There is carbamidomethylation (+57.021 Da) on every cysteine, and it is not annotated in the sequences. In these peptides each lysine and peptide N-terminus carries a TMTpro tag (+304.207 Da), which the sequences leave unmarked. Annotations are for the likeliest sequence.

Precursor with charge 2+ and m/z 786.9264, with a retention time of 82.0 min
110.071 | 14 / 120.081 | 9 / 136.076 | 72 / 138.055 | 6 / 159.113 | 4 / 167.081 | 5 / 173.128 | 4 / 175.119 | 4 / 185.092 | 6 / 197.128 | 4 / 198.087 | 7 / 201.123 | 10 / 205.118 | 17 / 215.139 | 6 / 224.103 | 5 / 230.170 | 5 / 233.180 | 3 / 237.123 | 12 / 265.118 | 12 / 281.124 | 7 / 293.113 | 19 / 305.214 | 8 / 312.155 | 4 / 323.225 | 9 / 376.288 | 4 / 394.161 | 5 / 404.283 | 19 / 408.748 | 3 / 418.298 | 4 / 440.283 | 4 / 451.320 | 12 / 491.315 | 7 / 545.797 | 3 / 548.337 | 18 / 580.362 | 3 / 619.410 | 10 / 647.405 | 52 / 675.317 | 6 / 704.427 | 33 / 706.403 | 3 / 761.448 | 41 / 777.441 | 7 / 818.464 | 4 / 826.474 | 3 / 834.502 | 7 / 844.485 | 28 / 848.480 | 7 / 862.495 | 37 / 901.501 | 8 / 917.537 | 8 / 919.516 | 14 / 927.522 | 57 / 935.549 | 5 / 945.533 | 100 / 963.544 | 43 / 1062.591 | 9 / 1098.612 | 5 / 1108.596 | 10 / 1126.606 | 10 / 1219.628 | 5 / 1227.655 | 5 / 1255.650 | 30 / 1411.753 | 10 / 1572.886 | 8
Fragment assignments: 205.118 -> y2 +SV, 404.283 -> b1 +V, 491.315 -> b2 +S, 548.337 -> b3 +G, 647.405 -> b4 +V, 704.427 -> b5 +G, 761.448 -> b6 +G, 862.495 -> b7 +T, 963.544 -> b8 +T, 1126.606 -> b9 +Y, 1255.650 -> b10 +E, 844.485 -> b7-H2O, 945.533 -> b8-H2O, 1108.596 -> b9-H2O, 376.288 -> a1, 619.410 -> a4, 834.502 -> a7, 935.549 -> a8, 1098.612 -> a9, 1227.655 -> a10, 173.128 -> internal IS-CO, 201.123 -> internal IS, 237.123 -> internal TY-CO, 265.118 -> internal TY, 293.113 -> internal YE, 394.161 -> internal TYE, 136.076 -> immonium Y, 305.214 -> whole tag
ID: VSGVGGTTYEISV, probability 99%
Formula: C63[13C]7H114N14[15N]2O24; Mass error: +1.0 ppm; Share of listed intensity explained: 69%; Backbone bonds with an ion: 11 of 12; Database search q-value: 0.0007; Neutral mass: 1571.838 Da; Residues whose order the peaks leave open: S12-V13

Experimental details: The sample was prepared from Rattus norvegicus. Digestion enzyme: trypsin. Analysis was carried out on Q Exactive HF.